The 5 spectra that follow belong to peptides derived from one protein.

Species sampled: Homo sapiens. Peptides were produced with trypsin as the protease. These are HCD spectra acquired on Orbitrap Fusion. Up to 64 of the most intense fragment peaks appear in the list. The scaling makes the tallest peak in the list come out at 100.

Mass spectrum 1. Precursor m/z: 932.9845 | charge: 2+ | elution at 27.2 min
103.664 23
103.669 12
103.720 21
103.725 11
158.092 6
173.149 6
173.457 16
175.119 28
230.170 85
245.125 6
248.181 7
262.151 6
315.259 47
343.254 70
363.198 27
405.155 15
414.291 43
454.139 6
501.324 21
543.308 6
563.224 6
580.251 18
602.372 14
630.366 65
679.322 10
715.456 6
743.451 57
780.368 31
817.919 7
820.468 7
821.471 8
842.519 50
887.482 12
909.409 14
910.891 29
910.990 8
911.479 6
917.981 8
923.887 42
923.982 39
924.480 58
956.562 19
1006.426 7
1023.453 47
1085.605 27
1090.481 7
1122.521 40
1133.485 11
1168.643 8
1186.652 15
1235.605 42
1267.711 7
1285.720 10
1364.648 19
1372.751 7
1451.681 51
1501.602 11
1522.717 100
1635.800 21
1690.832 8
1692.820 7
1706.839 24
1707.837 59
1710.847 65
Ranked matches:
* [+229.1629]-IASELVNETVSAC[+57.0215]SR: 99%
Identified fragments:
1522.72 → y14
230.17 → whole tag
343.25 → b1
630.37 → b4
924.48 → parent-NH3++
743.45 → b5
1451.68 → y13
842.52 → b6
1023.45 → y9
315.26 → a1
414.29 → b2
1235.61 → y11
1122.52 → y10
923.98 → parent-H2O++
780.37 → y7
175.12 → y1
1085.61 → b8
501.32 → b3
1364.65 → y12
956.56 → b7
580.25 → y5
405.16 → y3-NH3
1186.65 → b9
909.41 → y8
602.37 → a4
1285.72 → b10
679.32 → y6
1168.64 → b9-H2O
1006.43 → y9-NH3
1372.75 → b11
1267.71 → b10-H2O
563.22 → y5-NH3
715.46 → a5
158.09 → y1-NH3
262.15 → y2
245.13 → y2-NH3

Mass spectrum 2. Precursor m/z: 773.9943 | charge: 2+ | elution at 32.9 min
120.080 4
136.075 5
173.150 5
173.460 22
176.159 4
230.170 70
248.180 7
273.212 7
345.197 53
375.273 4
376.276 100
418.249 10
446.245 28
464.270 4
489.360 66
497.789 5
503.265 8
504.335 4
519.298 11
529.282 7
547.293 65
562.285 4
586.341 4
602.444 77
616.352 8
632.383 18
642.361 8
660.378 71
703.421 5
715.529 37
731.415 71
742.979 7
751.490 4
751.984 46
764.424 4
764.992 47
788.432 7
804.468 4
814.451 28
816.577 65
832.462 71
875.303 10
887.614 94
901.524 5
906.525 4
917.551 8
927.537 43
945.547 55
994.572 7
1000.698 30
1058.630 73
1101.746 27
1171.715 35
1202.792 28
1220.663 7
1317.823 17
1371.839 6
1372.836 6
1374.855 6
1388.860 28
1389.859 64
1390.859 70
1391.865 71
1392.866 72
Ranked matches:
* [+229.1629]-DTTIATILLK[+229.1629]: 99%
Identified fragments:
376.28 → y1
887.61 → y6
602.44 → y3
1058.63 → b8
731.42 → b5
832.46 → b6
660.38 → b4
230.17 → whole tag
489.36 → y2
547.29 → b3
816.58 → y5
945.55 → b7
345.20 → b1
764.99 → parent-H2O++
927.54 → b7-H2O
715.53 → y4
1171.72 → b9
1000.70 → y7
446.25 → b2
1202.79 → y9
814.45 → b6-H2O
1101.75 → y8
632.38 → a4
519.30 → a3
418.25 → a2
917.55 → a7
642.36 → b4-H2O
529.28 → b3-H2O
703.42 → a5
804.47 → a6

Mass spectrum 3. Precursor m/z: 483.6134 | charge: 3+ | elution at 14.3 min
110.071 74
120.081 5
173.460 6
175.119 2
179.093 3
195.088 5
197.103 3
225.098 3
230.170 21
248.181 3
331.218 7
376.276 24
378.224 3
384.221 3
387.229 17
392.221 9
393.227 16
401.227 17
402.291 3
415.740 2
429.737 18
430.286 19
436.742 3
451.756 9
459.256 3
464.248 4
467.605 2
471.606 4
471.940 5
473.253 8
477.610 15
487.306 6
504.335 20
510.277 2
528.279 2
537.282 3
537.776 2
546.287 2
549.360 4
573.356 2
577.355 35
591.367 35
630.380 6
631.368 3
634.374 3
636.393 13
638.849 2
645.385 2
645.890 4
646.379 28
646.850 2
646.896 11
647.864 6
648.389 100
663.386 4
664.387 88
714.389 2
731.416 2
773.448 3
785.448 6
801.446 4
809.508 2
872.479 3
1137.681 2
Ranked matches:
* [+229.1629]-TVFSHGSQK[+229.1629]: 99%
Identified fragments:
648.39 → y4
664.39 → b4
110.07 → H immonium
577.36 → b3
591.37 → y3
646.38 → b4-H2O
376.28 → y1
230.17 → whole tag
504.34 → y2
430.29 → b2
429.74 → b6++
401.23 → b5++
393.23 → y5++
477.61 → parent-H2O+++
636.39 → a4
392.22 → b5-H2O++
473.25 → b7++
331.22 → b1
630.38 → y4-H2O
487.31 → y2-NH3
785.45 → y5
120.08 → F immonium
195.09 → int(HG)
549.36 → a3
464.25 → b7-H2O++
801.45 → b5
197.10 → int(SH-CO)
537.28 → b8++
384.22 → y5-H2O++
872.48 → y6
402.29 → a2
631.37 → y4-NH3
436.74 → y6++
773.45 → a5
225.10 → int(SH)
510.28 → y7++
573.36 → y3-H2O
528.28 → b8-H2O++

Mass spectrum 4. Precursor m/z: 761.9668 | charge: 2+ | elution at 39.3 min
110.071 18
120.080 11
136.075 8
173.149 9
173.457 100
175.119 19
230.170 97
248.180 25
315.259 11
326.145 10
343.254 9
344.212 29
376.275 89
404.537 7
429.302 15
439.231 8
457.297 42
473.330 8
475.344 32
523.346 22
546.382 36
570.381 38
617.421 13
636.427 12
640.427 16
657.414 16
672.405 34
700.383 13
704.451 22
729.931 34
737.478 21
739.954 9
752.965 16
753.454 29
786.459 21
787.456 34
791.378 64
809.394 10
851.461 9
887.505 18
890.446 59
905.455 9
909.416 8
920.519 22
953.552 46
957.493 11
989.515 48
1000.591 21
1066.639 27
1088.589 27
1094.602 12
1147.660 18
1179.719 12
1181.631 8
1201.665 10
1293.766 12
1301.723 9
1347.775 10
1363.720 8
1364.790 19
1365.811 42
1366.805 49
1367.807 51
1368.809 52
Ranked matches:
* [+229.1629]-NLLSETIFK[+229.1629]: 99%
Identified fragments:
230.17 → whole tag
376.28 → y1
953.55 → y6
457.30 → b2
570.38 → b3
753.45 → parent-NH3++
344.21 → b1
1066.64 → y7
523.35 → y2
1000.59 → b7
786.46 → b5
737.48 → y4
1147.66 → b8
887.51 → b6
752.97 → parent-H2O++
657.41 → b4
429.30 → a2
1179.72 → y8
636.43 → y3
120.08 → F immonium

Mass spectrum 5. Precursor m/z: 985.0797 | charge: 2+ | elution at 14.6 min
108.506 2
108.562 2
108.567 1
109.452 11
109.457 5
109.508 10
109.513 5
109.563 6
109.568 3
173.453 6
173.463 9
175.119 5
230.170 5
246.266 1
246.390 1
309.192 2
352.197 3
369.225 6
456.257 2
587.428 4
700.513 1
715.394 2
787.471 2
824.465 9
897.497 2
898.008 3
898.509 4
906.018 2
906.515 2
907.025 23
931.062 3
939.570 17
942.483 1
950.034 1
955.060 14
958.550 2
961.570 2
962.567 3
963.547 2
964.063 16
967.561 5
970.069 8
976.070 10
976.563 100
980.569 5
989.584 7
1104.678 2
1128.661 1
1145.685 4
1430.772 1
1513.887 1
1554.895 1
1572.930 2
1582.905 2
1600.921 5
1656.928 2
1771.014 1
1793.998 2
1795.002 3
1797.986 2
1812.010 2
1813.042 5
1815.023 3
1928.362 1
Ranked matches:
* [+229.1629]-K[+229.1629]LC[+57.0215]ERPLASSPPR: 99%
Identified fragments:
976.56 → parent-NH3++
976.07 → parent-H2O++
824.47 → y8
989.58 → b4
369.23 → y3
230.17 → whole tag
175.12 → y1
1600.92 → b10
980.57 → y9
1145.69 → b5
898.51 → b12++ iso1
587.43 → b1
352.20 → y3-NH3
962.57 → y9-H2O
898.01 → b12++
1572.93 → a10
456.26 → y4
963.55 → y9-NH3
1582.91 → b10-H2O
1513.89 → b9
1128.66 → b5-NH3
700.51 → b2

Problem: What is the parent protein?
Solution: A-kinase anchor protein 3 (AKAP3, O75969).

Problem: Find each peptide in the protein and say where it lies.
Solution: IASELVNETVSACSR (174-188), DTTIATILLK (310-319), TVFSHGSQK (361-369), NLLSETIFK (600-608), KLCERPLASSPPR (627-639).

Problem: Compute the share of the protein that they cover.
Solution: 7% (56 of 853 residues).